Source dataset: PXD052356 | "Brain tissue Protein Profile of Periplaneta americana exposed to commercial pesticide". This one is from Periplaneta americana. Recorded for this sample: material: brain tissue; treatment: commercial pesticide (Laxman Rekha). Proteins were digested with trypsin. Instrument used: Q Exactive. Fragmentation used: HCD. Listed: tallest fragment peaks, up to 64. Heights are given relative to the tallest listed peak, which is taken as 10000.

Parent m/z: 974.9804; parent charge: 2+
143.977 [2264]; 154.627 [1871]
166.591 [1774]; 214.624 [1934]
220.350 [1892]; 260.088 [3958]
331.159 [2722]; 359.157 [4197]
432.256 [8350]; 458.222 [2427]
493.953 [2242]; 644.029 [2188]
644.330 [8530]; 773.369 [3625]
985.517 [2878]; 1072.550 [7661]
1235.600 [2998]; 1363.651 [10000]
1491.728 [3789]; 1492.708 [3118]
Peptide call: SGDVVQGAYSLVEPDGTVR
Confidence: probable, 90%
Chemical formula: C83H133N23O31; Calculated mass: 1947.9538 Da; Taxon: Periplaneta americana
Peaks accounted for:
143.977 [2264] [?]; 154.627 [1871] [?]
166.591 [1774] [?]; 214.624 [1934] [?]
220.350 [1892] [?]; 260.088 [3958] [b3]
331.159 [2722] [a4]; 359.157 [4197] [b4]
432.256 [8350] [y4]; 458.222 [2427] [b5]
493.953 [2242] [?]; 644.029 [2188] [?]
644.330 [8530] [y6]; 773.369 [3625] [y7]
985.517 [2878] [y9]; 1072.550 [7661] [y10]
1235.600 [2998] [y11]; 1363.651 [10000] [y13]
1491.728 [3789] [y14]; 1492.708 [3118] [?]